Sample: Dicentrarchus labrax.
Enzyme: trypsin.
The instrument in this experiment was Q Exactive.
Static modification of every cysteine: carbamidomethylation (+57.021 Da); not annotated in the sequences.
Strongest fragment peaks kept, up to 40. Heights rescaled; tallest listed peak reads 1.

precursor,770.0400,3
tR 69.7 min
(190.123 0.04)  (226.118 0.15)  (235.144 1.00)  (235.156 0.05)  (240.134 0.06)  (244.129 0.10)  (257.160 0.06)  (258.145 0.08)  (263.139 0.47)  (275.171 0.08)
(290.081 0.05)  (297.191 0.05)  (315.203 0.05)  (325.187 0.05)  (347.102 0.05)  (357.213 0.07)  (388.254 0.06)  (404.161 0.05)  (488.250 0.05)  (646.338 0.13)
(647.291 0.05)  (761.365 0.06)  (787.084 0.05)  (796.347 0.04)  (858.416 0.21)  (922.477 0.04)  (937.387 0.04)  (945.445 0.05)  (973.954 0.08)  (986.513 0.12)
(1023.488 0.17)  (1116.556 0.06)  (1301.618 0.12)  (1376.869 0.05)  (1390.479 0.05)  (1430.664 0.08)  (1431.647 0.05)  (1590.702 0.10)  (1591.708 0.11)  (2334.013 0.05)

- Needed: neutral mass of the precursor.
  2307.098 Da = 3 × (m/z − 1.00728).

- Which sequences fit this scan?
  YVVGSVLCEGEEKPDEELQK (firm, 99%)

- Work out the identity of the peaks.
  y2 +QK 275.171
y3 +L 388.254
y5 +EE 646.338
y6 +D 761.365
y7 +P 858.416
y8 +K 986.513
y11 +GEE 1301.618
y12 +E 1430.664
y13 +C 1590.702
y16(2+) +SVL 945.445
y17(2+) +G 973.954
y18(2+) +V 1023.488
b2 +YV 263.139
y2-18 257.160
y2-17 258.145
b5-18 488.250
a2 235.144
internal-VGS-18 226.118
internal-VGS 244.129
internal-CE 290.081
internal-CEG 347.102
internal-GSVL 357.213
y13 13C 1591.708